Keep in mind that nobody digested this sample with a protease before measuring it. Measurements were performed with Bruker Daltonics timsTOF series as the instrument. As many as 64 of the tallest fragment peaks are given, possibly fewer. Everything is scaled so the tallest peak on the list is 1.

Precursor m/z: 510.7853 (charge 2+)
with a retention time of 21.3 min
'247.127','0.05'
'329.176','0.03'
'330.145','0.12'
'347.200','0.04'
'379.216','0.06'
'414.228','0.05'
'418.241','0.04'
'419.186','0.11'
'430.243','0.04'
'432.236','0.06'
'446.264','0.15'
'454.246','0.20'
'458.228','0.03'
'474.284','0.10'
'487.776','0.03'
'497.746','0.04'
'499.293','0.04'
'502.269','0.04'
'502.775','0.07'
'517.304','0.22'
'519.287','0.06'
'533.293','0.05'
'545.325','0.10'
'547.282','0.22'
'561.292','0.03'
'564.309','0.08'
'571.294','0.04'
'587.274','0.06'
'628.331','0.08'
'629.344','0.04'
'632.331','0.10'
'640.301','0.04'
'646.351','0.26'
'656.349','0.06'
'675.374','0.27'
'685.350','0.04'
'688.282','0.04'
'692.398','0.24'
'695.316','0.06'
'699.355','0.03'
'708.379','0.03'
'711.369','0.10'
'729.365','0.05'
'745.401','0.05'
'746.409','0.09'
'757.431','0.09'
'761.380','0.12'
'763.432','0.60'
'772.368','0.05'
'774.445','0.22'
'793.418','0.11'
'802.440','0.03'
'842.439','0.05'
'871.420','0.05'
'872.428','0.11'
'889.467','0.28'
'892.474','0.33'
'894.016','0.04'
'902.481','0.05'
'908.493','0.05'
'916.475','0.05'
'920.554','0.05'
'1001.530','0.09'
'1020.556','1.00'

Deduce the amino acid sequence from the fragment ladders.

The precursor sits at m/z 510.7853 with charge 2+, so the neutral mass is 1019.556 Da.

y ions: C-terminus first, starting mass water plus a proton (19.018):
y2 247.127: +228.109 = maybe D + L/I, or E + V, or M + P; order not shown
y4 474.284: +227.157 = maybe A + R, or K + V; order not shown
y5 545.325: +71.041 = A
y6 692.398: +147.073 = F
y7 763.432: +71.034 = A
y8 892.474: +129.042 = E
The last y ion falls 128.09 short of MH+, which corresponds to K

Series: b; read from: N-terminus; start: a proton (1.007):
b ion 329.176: +328.169 = an unresolved gap
b ion 547.282: +218.106 = maybe A + F; order not shown
b ion 675.374: +128.092 = K
b ion 774.445: +99.071 = V
b ion 889.467: +115.022 = D
From the final b ion to the full peptide (MH+, water subtracted): 113.09 = L/I

The spectrum matches KEAFAKVDL, whose calculated mass is 1019.565 Da. These steps cannot tell L from I.

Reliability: near certain
Identified fragments:
- y2 +DL, 247.127
- y4 +KV, 474.284
- y5 +A, 545.325
- y6 +F, 692.398
- y7 +A, 763.432
- y8 +E, 892.474
- b3 +KEA, 329.176
- b5 +FA, 547.282
- b6 +K, 675.374
- b7 +V, 774.445
- b8 +D, 889.467
- y7-H2O, 745.401
- y7-NH3, 746.409
- b4-H2O, 458.228
- b7-NH3, 757.431
- b7-NH3 2+, 379.216
- b8-NH3, 872.428
- a5, 519.287
- precursor-NH3 2+, 502.269
- precursor, 1020.556
- internal FAK, 347.200
- internal AKVD, 414.228
- internal AFAK, 418.241
- internal EAFA, 419.186